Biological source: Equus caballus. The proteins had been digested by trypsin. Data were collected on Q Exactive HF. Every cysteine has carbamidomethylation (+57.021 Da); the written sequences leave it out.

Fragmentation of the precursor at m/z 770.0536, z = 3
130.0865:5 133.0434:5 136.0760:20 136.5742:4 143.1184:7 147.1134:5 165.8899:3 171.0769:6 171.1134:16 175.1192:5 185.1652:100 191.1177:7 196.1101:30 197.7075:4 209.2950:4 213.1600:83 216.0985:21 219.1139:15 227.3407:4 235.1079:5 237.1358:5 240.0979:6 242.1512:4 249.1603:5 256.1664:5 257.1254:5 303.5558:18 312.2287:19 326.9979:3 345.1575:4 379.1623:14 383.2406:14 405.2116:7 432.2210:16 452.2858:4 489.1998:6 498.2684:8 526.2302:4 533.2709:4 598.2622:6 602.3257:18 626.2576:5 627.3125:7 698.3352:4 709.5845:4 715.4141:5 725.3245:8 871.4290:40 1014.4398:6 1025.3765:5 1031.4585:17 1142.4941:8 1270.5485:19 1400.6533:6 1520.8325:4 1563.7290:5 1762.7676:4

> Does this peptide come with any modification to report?
No, there is none to report.

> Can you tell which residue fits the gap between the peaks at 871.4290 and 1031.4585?
The two peaks differ by 160.0295; this matches cysteine (C) with carbamidomethylation, residue mass 160.0306.

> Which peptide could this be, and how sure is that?
VLVAFSQYLQQCPFEDHVK
Probability correct: 99%

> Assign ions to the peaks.
130.09 y1-NH3
133.04 Imm-C(cam)
136.08 Imm-Y
143.12 internal VA-CO
147.11 y1
171.11 internal VA
185.17 a2
191.12 internal AF-CO
213.16 b2
216.10 internal SQ
219.11 internal AF
235.11 internal FS
237.14 internal HV
242.15 internal LQ
257.13 internal QQ
312.23 b3
379.16 internal SQY
383.24 y3
405.21 internal QYL
489.20 internal PFED
498.27 y4
526.23 internal FSQY
533.27 internal QYLQ
626.26 internal PFEDH
627.31 y5
725.32 internal PFEDHV
871.43 y7
1014.44 y8-NH3
1031.46 y8
1142.49 y9-NH3
1270.55 y10-NH3
1400.65 y11
1563.73 y12

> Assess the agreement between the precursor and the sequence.
Calculation gives m/z 770.0525, hence an error of +1.4 ppm.